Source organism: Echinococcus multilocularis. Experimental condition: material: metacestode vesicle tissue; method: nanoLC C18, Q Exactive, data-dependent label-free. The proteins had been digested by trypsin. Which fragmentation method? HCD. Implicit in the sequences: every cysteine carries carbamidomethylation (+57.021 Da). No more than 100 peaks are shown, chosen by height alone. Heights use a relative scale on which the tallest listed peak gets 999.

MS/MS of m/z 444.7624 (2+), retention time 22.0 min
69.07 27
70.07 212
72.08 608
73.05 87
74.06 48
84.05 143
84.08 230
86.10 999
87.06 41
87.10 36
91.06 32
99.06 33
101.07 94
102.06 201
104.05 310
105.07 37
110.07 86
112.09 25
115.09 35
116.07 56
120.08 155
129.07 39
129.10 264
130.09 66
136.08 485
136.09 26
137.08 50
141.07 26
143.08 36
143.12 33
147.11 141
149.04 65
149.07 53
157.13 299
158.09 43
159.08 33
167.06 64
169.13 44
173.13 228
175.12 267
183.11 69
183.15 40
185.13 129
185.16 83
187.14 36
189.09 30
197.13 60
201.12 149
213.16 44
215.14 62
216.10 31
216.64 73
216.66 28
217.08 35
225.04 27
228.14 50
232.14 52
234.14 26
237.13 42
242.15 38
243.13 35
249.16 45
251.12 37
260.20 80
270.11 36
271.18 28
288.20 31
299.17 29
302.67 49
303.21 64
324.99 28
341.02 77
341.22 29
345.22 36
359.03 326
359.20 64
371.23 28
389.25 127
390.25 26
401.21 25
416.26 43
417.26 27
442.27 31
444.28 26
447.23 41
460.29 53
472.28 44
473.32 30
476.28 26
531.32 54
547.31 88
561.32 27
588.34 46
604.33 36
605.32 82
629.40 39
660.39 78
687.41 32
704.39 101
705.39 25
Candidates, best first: {"AIVTDTLR": "99%"}
Mods: none; Calculated monoisotopic mass: 887.5076 Da; Bond coverage: 5 of 7; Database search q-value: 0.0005; Source protein: Protein bicaudal D (EmuJ_001090250, A0A068YEG8); Residues: 653-660; Observed mass: 887.510 Da
Peak labels: immonium V = 72.08, immonium T = 74.06, immonium L/I = 86.10, immonium L/I isotope = 87.10, immonium R-NH3 = 112.09, a2 = 157.13, y1-NH3 = 158.09, y1 = 175.12, b2 = 185.13, y2-NH3 = 271.18, y2 = 288.20, y3 = 389.25, y3 isotope = 390.25, y5 = 605.32, y6 = 704.39, y6 isotope = 705.39